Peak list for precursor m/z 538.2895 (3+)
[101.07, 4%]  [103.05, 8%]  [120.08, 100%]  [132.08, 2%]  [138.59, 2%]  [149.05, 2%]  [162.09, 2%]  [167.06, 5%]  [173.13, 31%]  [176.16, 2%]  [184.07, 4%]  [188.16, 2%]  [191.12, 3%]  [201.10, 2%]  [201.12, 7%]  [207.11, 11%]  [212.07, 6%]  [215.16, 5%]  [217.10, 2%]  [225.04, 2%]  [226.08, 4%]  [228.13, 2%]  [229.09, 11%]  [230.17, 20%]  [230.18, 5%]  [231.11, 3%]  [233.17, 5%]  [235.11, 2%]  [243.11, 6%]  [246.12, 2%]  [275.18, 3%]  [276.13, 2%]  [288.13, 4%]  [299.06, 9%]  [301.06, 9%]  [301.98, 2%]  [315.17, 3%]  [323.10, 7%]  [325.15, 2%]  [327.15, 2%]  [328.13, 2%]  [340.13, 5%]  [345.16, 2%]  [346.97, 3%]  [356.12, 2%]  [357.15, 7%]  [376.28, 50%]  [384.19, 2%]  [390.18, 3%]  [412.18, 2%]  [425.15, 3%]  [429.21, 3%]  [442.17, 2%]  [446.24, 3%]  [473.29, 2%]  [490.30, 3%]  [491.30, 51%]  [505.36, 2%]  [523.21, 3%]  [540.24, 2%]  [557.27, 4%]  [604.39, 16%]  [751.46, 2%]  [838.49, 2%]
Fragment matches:
y1	376.28
y2	491.30
y3	604.39
y4	751.46
y5	838.49
b2	201.12
b3	315.17
b4	429.21
b5	557.27
y2-18	473.29
b4-17	412.18
b5-17	540.24
a2	173.13
internal NN-28	201.10
internal SF-28	207.11
internal SF-18	217.10
internal LN	228.13
internal NN	229.09
internal SF	235.11
internal NQ	243.11
internal QF	276.13
internal NNQ	357.15
internal NQF	390.18
Imm-Q	101.07
Imm-F	120.08
cleaved tag	230.17
Possible identities:
1. SLNNQFASFIDK(+229.16) | firm
Modified residues: a TMT 6/10/11-plex tag on K12
Theoretical neutral mass: 1611.8460 Da
Precursor error: +0.4 ppm
Explained intensity: 72%
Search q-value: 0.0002
Organism: Homo sapiens
Observed mass: 1611.847 Da

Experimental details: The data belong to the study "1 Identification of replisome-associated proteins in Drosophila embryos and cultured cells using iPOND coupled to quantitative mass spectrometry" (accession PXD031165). Sample origin: Drosophila melanogaster. Experimental condition: material: whole embryos; time: 3-5 h after egg laying (post-MZT); extract: iPOND streptavidin pull-down of EdU-labelled nascent chromatin; multiplexed conditions: EdU pulse and thymidine chase replicates. The proteins were cleaved with trypsin. Fragmentation method: HCD.